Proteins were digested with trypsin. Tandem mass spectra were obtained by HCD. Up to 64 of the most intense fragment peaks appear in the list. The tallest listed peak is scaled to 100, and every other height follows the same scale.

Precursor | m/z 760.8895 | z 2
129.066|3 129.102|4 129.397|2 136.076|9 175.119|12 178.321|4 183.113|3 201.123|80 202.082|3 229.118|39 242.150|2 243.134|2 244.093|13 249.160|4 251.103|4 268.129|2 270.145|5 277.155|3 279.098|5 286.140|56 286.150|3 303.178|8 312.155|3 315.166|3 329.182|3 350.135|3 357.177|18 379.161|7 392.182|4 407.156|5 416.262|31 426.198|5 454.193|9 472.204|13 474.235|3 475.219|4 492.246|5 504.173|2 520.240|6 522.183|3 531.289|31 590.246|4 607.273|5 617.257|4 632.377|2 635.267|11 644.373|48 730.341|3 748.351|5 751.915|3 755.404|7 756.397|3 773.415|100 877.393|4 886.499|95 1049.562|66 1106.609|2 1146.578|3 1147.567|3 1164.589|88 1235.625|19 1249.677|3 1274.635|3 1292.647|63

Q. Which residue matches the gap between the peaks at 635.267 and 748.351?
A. Gap: 113.084 | Match: leucine or isoleucine (L/I) | Residue mass: 113.084

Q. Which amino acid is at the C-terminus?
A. Arginine, i.e. R.

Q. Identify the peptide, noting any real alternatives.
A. DLGADYLELDLQR - fairly high, 90%

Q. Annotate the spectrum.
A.
129.066,GA internal
136.076,Y immonium
175.119,y_1
201.123,a_2
229.118,b_2
242.150,LQ internal
243.134,LE internal
244.093,GAD internal
249.160,YL-CO internal
251.103,DY-CO internal
268.129,b_3-H2O
277.155,YL internal
279.098,DY internal
286.140,b_3
286.150,y_2-NH3
303.178,y_2
329.182,a_4
350.135,ADY internal
357.177,b_4
392.182,DYL internal
407.156,GADY internal
416.262,y_3
454.193,b_5-H2O
472.204,b_5
531.289,y_4
607.273,a_6
617.257,b_6-H2O
635.267,b_6
644.373,y_5
730.341,b_7-H2O
748.351,b_7
755.404,y_6-H2O
773.415,y_6
877.393,b_8
886.499,y_7
1049.562,y_8
1146.578,y_9-H2O
1147.567,y_9-NH3
1164.589,y_9
1235.625,y_10
1274.635,y_11-H2O
1292.647,y_11

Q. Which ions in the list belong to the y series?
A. y1, y2, y3, y4, y5, y6, y7, y8, y9, y10 and y11.

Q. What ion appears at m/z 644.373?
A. m/z 644.373 is y_5: the last 5 residues (LDLQR), charge 1+.

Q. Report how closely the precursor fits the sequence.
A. Against the calculated m/z of 760.8832, the error is +8.3 ppm.